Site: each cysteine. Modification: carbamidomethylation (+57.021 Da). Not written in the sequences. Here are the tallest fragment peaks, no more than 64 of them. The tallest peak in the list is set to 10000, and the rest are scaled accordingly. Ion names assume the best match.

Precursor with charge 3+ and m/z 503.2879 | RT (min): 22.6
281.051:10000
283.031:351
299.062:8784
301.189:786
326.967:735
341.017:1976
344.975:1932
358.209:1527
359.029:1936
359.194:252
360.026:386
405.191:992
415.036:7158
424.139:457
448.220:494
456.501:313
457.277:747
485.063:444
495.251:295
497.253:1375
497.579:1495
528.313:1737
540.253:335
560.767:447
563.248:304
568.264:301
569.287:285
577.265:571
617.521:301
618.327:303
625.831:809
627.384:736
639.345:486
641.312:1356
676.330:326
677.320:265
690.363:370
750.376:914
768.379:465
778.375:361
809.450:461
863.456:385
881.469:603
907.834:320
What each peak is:
| m/z | ion |
|---|---|
| 301.189 | y3 |
| 358.209 | y4 |
| 457.277 | y5 |
| 528.313 | y6 |
| 627.384 | y7 |
| 639.345 | b6 |
| 768.379 | b7 |
| 881.469 | b8 |
| 750.376 | b7-18 |
| 863.456 | b8-18 |
Ranked matches:
1. EKPQVGEIVAVGPGK, 99%
Modified residues: none | Elemental formula: C67H114N18O21 | Matched intensity: 15% | Backbone bonds with an ion: 7 of 14 | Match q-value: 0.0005 | Neutral mass: 1506.842 Da

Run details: Digestion enzyme: trypsin. MS instrument: Orbitrap Exploris 480.